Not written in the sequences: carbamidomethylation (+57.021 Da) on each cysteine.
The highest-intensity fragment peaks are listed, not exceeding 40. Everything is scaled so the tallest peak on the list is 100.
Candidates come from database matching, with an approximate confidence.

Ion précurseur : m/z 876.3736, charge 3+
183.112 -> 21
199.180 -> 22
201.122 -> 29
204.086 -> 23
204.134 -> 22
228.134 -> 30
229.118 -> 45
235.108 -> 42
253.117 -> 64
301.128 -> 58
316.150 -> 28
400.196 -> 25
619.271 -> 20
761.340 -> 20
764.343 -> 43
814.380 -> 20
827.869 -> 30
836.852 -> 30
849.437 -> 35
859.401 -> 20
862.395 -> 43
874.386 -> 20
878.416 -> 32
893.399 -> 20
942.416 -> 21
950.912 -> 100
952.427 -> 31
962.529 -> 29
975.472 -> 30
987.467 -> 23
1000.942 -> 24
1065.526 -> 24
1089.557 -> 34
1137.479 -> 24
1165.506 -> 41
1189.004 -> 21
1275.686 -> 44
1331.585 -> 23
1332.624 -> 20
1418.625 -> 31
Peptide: IDSLMENDREQSHVMDVMEDSF
P(correct): 0.90
Modified residues: none | Elemental formula: C107H167N29O42S3 | Monoisotopic mass: 2626.0986 Da | Mass error: +0.2 ppm | Matched intensity: 33% | Order taken from the database: I1-D2, L4-Q11, H13-V14, V17-D20, S21-F22
Explained peaks:
183.112 -> 21 [?]
199.180 -> 22 [?]
201.122 -> 29 [a2]
204.086 -> 23 [?]
204.134 -> 22 [?]
228.134 -> 30 [?]
229.118 -> 45 [b2]
235.108 -> 42 [y2-18]
253.117 -> 64 [y2]
301.128 -> 58 [?]
316.150 -> 28 [b3]
400.196 -> 25 [?]
619.271 -> 20 [?]
761.340 -> 20 [?]
764.343 -> 43 [?]
814.380 -> 20 [?]
827.869 -> 30 [b14^2]
836.852 -> 30 [?]
849.437 -> 35 [?]
859.401 -> 20 [?]
862.395 -> 43 [?]
874.386 -> 20 [?]
878.416 -> 32 [?]
893.399 -> 20 [b15^2]
942.416 -> 21 [?]
950.912 -> 100 [b16^2]
952.427 -> 31 [?]
962.529 -> 29 [?]
975.472 -> 30 [?]
987.467 -> 23 [?]
1000.942 -> 24 [?]
1065.526 -> 24 [?]
1089.557 -> 34 [?]
1137.479 -> 24 [?]
1165.506 -> 41 [?]
1189.004 -> 21 [?]
1275.686 -> 44 [?]
1331.585 -> 23 [b11]
1332.624 -> 20 [?]
1418.625 -> 31 [b12]

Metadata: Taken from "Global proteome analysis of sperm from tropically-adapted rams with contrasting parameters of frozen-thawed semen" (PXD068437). In terms of species, the sample is from Ovis aries. Sample conditions: strain: hair sheep. The peptides come from proteins digested with trypsin. Instrument: Q Exactive Plus.